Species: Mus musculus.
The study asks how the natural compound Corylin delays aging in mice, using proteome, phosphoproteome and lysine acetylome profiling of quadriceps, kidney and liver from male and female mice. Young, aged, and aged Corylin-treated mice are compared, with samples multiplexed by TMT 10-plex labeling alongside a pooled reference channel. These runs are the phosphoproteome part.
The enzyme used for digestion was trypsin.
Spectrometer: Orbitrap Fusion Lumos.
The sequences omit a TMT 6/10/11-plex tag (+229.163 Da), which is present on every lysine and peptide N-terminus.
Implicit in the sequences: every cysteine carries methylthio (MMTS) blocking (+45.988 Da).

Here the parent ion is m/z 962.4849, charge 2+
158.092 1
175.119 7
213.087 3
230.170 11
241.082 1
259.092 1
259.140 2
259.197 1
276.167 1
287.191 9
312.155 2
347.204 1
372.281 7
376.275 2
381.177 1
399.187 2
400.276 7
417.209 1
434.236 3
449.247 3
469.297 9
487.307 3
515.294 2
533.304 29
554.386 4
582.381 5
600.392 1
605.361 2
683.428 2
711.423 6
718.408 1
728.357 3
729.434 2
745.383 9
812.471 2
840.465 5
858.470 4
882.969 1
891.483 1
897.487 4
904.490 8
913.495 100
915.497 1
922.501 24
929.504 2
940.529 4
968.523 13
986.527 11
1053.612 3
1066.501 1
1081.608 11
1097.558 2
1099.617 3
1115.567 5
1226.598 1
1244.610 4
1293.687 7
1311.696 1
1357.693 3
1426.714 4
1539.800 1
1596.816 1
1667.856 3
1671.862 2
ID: GIS(+79.97)LEEGALPDVSATR
Probability correct: 0.99
Modified residues: phosphorylation on S3; Chemical formula: C76[13C]4H136N20[15N]O31P; Calculated mass: 1922.9553 Da; Precursor mass error: -0.0 ppm; Matched intensity: 80%
Fragment annotation:
- y1-NH3, 158.092
- y1, 175.119
- int(PD), 213.087
- whole tag, 230.170
- int(EE-H2O), 241.082
- int(EE), 259.092
- y2-NH3, 259.140
- a1, 259.197
- y2, 276.167
- b1, 287.191
- int(PDV), 312.155
- y3, 347.204
- a2, 372.281
- int(PDVS), 399.187
- b2, 400.276
- y4-NH3, 417.209
- y4, 434.236
- b3-H3PO4, 469.297
- y5-H2O, 515.294
- y5, 533.304
- b4-H3PO4, 582.381
- b5-H3PO4, 711.423
- y7-NH3, 728.357
- y7, 745.383
- b6-H3PO4, 840.465
- y8, 858.470
- b7-H3PO4, 897.487
- prec-H3PO4++, 913.495
- y9, 929.504
- b8-H3PO4, 968.523
- y10, 986.527
- b8, 1066.501
- b9-H3PO4, 1081.608
- y11-H2O, 1097.558
- y11, 1115.567
- y12-H2O, 1226.598
- y12, 1244.610
- b11-H3PO4, 1293.687
- y13, 1357.693
- y14-H3PO4, 1426.714
- y15-H3PO4, 1539.800